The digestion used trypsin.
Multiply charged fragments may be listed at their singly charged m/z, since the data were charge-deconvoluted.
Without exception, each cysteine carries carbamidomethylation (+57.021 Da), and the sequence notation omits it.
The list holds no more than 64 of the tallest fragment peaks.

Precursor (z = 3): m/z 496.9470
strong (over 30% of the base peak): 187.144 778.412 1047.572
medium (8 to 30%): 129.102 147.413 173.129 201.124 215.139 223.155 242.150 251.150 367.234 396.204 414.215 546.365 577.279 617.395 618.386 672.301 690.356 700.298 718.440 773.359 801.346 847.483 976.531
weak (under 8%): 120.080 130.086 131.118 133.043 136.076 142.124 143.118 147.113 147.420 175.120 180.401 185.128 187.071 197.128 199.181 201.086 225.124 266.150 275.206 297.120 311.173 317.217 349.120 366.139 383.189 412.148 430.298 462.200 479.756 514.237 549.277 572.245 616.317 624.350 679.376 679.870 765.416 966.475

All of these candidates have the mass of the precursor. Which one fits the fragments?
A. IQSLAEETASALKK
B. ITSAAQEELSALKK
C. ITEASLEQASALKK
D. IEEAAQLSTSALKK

(A)
Matches (b and y ions) = 10 for A, 4 for B, 5 for C and 3 for D.

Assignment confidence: near certain, 99%
Matched peaks: [(1047.572, "y10"), (242.150, "b2"), (847.483, "y8"), (129.102, "y1-18"), (617.395, "y6"), (546.365, "y5"), (718.440, "y7"), (976.531, "y9"), (679.870, "y13-17(2+)"), (624.350, "y12(2+)"), (225.124, "b2-17"), (147.113, "y1"), (275.206, "y2"), (679.376, "y13-18(2+)"), (311.173, "b3-18"), (479.756, "y9-18(2+)"), (130.086, "y1-17")]